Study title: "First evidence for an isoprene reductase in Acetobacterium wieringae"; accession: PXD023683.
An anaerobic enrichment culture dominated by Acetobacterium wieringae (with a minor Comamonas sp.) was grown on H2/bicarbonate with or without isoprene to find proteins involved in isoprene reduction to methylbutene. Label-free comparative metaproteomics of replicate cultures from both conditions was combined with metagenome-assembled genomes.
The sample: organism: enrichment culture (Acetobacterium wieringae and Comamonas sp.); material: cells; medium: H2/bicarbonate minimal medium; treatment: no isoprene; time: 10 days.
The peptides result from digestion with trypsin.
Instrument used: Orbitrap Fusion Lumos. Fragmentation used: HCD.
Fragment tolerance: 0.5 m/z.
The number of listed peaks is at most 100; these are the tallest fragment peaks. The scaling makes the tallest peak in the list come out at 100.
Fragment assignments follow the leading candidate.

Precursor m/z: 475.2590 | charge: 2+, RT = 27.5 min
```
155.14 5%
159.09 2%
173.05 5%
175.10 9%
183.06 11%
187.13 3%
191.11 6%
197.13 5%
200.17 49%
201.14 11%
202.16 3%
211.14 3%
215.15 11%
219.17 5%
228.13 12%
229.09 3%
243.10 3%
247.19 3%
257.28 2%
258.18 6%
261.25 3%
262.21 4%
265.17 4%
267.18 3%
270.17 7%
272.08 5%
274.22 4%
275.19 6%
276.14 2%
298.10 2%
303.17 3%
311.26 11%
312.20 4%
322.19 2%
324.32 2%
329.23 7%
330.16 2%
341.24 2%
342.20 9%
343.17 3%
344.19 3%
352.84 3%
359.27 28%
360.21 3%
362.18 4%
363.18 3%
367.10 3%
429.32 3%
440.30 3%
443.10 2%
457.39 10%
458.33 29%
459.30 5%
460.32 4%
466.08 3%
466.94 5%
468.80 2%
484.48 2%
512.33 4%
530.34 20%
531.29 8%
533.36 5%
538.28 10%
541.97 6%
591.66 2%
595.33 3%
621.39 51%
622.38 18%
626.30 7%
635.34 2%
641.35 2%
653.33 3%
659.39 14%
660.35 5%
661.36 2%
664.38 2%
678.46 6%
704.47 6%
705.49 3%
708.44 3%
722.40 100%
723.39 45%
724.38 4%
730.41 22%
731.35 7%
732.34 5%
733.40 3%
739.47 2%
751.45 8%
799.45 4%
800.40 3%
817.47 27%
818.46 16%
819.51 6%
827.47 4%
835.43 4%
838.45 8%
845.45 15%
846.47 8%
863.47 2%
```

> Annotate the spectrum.
y1 at 175.10, y2 at 262.21, y3 at 359.27, y4 at 458.33, y5 at 621.39, y6 at 722.40, b2 at 228.13, b3 at 329.23, y3-H2O at 341.24, y3-NH3 at 342.20, y4-H2O at 440.30, y7-H2O at 817.47, b2-NH3 at 211.14, a2 at 200.17, b3-H2O or y5^2 at 311.26, y3 13C at 360.21, y4 13C at 459.30, y5 13C at 622.38, y6 13C at 723.39

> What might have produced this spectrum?
NLTYVPSR
Posterior probability: 98%